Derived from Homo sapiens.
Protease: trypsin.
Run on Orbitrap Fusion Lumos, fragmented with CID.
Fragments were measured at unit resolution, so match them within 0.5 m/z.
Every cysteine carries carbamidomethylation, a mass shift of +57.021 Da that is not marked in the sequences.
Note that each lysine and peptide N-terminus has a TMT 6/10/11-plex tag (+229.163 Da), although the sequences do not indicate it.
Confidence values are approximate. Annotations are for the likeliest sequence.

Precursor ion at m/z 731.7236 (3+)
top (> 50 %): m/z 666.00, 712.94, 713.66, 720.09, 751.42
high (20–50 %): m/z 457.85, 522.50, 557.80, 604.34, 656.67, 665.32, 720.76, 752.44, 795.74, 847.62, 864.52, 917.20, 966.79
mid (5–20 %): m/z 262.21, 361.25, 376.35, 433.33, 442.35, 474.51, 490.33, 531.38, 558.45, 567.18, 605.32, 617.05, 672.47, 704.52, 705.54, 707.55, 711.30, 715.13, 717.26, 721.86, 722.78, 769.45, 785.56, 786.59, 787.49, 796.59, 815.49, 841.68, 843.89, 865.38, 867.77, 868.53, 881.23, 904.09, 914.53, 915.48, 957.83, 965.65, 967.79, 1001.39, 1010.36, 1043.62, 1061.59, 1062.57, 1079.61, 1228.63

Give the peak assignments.
y2 +SR (262.21), y3 +V (361.25), y4 +E (490.33), y5 +N (604.34), y6 +F (751.42), y6++ (376.35), y7 +L (864.52), y8 +T (965.65), y9 +N (1079.61), b4 (672.47), b5 +L (785.56), b6 +E (914.53), b7 +E (1043.62), b7++ (522.50), b8++ +A (557.80), b9 +N (1228.63), b10++ +T (665.32), b12++ +LF (795.74), b14++ +NE (917.20), b15++ +V (966.79), b16++ +S (1010.36), b10-H2O++ (656.67), b11-H2O++ (712.94), y5 M+1 (605.32), y6 M+1 (752.44), y7 M+1 (865.38), b6 M+1 (915.48)

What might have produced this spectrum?
  LTEVLEEANTLFNEVSR, probability 99%

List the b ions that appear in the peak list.
b4, b5, b6, b7, b8, b9, b10, b12, b14, b15 and b16.

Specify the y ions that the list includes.
y2, y3, y4, y5, y6, y7, y8 and y9.

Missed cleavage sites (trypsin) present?
None were missed.

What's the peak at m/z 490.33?
That's y4 at m/z 490.33, in other words the last 4 residues (EVSR), charge 1+.